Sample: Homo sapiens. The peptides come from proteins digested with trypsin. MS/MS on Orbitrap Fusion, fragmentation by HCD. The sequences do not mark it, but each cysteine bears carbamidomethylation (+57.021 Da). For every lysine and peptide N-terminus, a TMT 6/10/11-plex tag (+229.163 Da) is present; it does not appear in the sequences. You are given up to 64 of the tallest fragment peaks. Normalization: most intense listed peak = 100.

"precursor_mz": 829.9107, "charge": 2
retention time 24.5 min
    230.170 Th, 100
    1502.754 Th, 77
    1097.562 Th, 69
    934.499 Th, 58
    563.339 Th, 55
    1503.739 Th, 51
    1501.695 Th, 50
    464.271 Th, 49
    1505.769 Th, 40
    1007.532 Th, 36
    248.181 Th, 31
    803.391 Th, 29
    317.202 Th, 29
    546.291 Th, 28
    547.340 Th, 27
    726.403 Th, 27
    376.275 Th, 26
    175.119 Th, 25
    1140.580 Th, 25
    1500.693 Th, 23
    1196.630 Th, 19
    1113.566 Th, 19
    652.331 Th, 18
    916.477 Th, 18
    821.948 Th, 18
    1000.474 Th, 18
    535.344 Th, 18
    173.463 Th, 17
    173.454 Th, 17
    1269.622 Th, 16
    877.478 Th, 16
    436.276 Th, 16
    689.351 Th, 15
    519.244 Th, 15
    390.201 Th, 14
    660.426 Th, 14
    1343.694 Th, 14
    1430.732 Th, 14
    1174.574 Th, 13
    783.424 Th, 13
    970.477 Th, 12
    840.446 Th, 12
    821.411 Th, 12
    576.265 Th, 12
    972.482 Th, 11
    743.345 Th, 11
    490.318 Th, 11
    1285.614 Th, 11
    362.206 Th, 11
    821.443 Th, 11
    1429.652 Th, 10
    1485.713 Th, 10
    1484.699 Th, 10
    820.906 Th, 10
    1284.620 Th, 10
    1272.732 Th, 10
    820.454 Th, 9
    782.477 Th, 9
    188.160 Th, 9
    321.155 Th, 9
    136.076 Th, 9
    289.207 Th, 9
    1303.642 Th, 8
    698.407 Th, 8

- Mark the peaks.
  * 136.076 = imm. Y
* 175.119 = y1
* 230.170 = cleaved tag
* 321.155 = y2-NH3
* 362.206 = a1
* 390.201 = b1
* 519.244 = b2
* 576.265 = b3
* 689.351 = b4
* 743.345 = y6
* 803.391 = b5
* 820.906 = prec-H2O++
* 821.411 = prec-H2O++ 13C
* 916.477 = b6
* 970.477 = y8
* 1140.580 = y10
* 1174.574 = b9
* 1269.622 = y11
* 1303.642 = b10-H2O
* 1484.699 = b11
* 1485.713 = b11 13C

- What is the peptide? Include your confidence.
  1. CEGINISGNFYR (prob. 99%)

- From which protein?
  Large ribosomal subunit protein uL13 (RPL13A, P40429), residues 38 to 49.

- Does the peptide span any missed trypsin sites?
  Count: 0.